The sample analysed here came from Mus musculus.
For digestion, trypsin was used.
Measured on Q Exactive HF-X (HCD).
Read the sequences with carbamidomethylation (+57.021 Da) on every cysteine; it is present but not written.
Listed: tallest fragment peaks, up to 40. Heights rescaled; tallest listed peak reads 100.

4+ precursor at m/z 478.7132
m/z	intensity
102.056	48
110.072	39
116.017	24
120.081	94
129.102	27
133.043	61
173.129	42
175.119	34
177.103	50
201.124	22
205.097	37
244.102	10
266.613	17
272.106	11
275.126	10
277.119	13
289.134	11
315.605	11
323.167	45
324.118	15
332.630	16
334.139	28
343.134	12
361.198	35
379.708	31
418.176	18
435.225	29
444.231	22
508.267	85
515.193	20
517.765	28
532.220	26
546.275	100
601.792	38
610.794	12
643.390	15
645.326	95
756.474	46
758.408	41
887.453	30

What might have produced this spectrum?
CKENCEGFELHFWR, very high

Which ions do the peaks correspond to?
y1 (175.12), y2 (361.20), y3 (508.27), y4 (645.33), y4^2 (323.17), y5 (758.41), y5^2 (379.71), y6 (887.45), y6^2 (444.23), y7^2 (517.77), y8^2 (546.28), y9^2 (610.79), b2 (289.13), b3 (418.18), b4 (532.22), b4^2 (266.61), y6-H2O^2 (435.23), y9-H2O^2 (601.79), b2-NH3 (272.11), b4-NH3 (515.19), a1 (133.04), int. GF-CO (177.10), int. GF (205.10), int. FE (277.12), int. EGF (334.14), Imm-E (102.06), Imm-H (110.07), Imm-F (120.08)

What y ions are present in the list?
y1, y2, y3, y4, y5, y6, y7, y8 and y9.

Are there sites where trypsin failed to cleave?
The missed-cleavage count is 1, with no cut after K2.